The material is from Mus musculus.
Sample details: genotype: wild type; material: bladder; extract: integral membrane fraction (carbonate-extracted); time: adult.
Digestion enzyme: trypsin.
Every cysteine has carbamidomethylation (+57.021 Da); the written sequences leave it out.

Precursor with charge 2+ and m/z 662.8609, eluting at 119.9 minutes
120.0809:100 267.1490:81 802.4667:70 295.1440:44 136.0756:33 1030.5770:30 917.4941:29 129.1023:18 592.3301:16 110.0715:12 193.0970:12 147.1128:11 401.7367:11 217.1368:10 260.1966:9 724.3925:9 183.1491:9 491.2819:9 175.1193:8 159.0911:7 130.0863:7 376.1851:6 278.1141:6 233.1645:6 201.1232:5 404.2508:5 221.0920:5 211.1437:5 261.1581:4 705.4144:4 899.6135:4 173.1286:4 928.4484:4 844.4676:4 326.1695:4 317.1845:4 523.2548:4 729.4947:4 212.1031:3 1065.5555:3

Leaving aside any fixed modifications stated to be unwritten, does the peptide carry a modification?
No, nothing to report.

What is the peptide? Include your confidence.
FFLDPITSSGIK, 99%

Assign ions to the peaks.
147.1128 (y1); 260.1966 (y2); 404.2508 (y4); 491.2819 (y5); 592.3301 (y6); 705.4144 (y7); 802.4667 (y8); 401.7367 (y8^2+); 917.4941 (y9); 1030.5770 (y10); 295.1440 (b2); 523.2548 (b4); 129.1023 (y1-H2O); 130.0863 (y1-NH3); 267.1490 (a2); 183.1491 (internal PI-CO); 211.1437 (internal PI); 233.1645 (internal FL-CO); 261.1581 (internal FL); 326.1695 (internal LDP); 376.1851 (internal FLD); 120.0809 (imm. F)

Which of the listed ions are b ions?
b2 and b4.

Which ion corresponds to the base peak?
The ion observed at m/z 120.0809 is imm. F. It represents the immonium ion of phenylalanine.